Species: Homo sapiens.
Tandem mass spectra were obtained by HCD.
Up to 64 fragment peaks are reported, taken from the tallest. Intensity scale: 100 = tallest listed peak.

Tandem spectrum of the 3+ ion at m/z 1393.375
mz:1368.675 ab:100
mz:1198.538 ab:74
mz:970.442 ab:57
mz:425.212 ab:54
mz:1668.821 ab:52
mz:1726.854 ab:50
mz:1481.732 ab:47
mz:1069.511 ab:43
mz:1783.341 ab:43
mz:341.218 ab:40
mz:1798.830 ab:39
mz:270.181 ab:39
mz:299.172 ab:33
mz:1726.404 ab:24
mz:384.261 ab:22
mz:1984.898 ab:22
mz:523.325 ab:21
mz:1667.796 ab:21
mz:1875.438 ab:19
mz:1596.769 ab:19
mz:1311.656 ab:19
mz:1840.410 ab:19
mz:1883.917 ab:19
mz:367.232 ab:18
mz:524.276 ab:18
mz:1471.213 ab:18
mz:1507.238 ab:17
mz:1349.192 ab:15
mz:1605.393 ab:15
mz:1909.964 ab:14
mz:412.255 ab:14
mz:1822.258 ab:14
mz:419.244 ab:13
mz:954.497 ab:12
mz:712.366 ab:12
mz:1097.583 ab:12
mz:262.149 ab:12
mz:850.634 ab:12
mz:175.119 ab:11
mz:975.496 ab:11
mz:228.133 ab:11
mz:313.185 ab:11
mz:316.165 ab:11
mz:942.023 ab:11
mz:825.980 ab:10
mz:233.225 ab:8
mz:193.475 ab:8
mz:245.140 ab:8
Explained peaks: y1 (175.119), int. LN (228.133), y2 (262.149), b3 (270.181), int. GVAA (299.172), b4 (341.218), a5 (384.261), b5 (412.255), y3 (425.212), y4 (524.276), y6 (712.366), b11 (954.497), y8 (970.442), y9 (1069.511), b22(2+) (1097.583), y10 (1198.538), y11 (1311.656), b26(2+) (1349.192), y12 (1368.675), y25(2+) (1471.213), y13 (1481.732), y14 (1596.769), y15 (1667.796), y31(2+) (1726.854), y16 (1798.830), y33(2+) (1840.410), y34-17(2+) (1875.438), y34(2+) (1883.917), y17 (1984.898)
Top hit: LGVAASLNGGNVLATFVHMLVQ(+0.98)WMADLGLEVEESTVYSR (prob. 70%) or LGVAASLNGGNVLATFVHMLVQWMADLGLEVEESTVYSR as its M+1 isotope (prob. 15%)
Protein match: Sedoheptulokinase (SHPK, Q9UHJ6) | Protein positions: 315-353 | Neutral mass: 4177.103 Da